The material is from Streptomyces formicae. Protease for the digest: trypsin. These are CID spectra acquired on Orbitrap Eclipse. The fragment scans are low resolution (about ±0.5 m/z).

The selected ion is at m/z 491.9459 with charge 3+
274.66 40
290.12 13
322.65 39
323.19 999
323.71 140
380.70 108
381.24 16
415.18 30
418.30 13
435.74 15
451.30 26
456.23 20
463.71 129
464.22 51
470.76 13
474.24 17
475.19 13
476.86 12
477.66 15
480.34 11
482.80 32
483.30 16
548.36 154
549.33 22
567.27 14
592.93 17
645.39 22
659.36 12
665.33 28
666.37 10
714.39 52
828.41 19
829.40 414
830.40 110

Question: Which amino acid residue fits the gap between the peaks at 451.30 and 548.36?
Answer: A difference of 97.06 is observed; it matches proline (P), residue mass 97.05.

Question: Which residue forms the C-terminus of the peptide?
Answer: K, that is, lysine.

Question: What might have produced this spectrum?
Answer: {"[+304.2071]-DFFDPPK[+304.2071]": "high, 99%"}

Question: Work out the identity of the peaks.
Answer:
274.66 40 y2++
290.12 13 unassigned
322.65 39 unassigned
323.19 999 y3++
323.71 140 unassigned
380.70 108 y4++
381.24 16 unassigned
415.18 30 b4++
418.30 13 unassigned
435.74 15 unassigned
451.30 26 y1
456.23 20 unassigned
463.71 129 b5++
464.22 51 unassigned
470.76 13 unassigned
474.24 17 unassigned
475.19 13 unassigned
476.86 12 unassigned
477.66 15 unassigned
480.34 11 unassigned
482.80 32 unassigned
483.30 16 unassigned
548.36 154 y2
549.33 22 unassigned
567.27 14 unassigned
592.93 17 unassigned
645.39 22 y3
659.36 12 unassigned
665.33 28 unassigned
666.37 10 unassigned
714.39 52 b3
828.41 19 unassigned
829.40 414 b4
830.40 110 b4 M+1

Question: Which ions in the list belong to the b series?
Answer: b3, b4 and b5.

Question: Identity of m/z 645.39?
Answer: m/z 645.39, ion y3, the last 3 residues (PPK), charge 1+.